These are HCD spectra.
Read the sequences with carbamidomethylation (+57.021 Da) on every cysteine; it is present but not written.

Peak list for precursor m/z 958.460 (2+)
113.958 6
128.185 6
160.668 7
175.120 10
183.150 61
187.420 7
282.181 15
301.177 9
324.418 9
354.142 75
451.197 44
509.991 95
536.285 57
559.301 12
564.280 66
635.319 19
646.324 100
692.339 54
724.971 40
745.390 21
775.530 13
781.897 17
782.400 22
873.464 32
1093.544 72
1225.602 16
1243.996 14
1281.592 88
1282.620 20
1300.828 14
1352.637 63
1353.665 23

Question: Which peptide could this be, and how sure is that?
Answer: (-17.03)-QNQPIAGMGYQVSQQQR
Conf.: 99%

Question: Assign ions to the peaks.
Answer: y1 +R = 175.12, y4 +QQQ = 559.30, y5 +S = 646.32, y6 +V = 745.39, y7 +Q = 873.46, y9 +GY = 1093.54, y11 +GM = 1281.59, y12 +A = 1352.64, y14++ +PI = 781.90, b3 +(-17.03)-QNQ = 354.14, b4 +P = 451.20, b5 +I = 564.28, b6 +A = 635.32, b7 +G = 692.34, a5 = 536.29, int. PIA = 282.18, y14++ isotope = 782.40

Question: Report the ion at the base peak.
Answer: mz=646.324; ion=y5; description=the last 5 residues (SQQQR), charge 1+

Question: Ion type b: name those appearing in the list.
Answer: b3, b4, b5, b6 and b7.

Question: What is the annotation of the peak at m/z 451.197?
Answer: Identity of m/z 451.197: b4 - the first 4 residues (QNQP), charge 1+.

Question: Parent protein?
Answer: Mastermind-like protein 2 (MAML2, Q8IZL2), residues 696 to 712.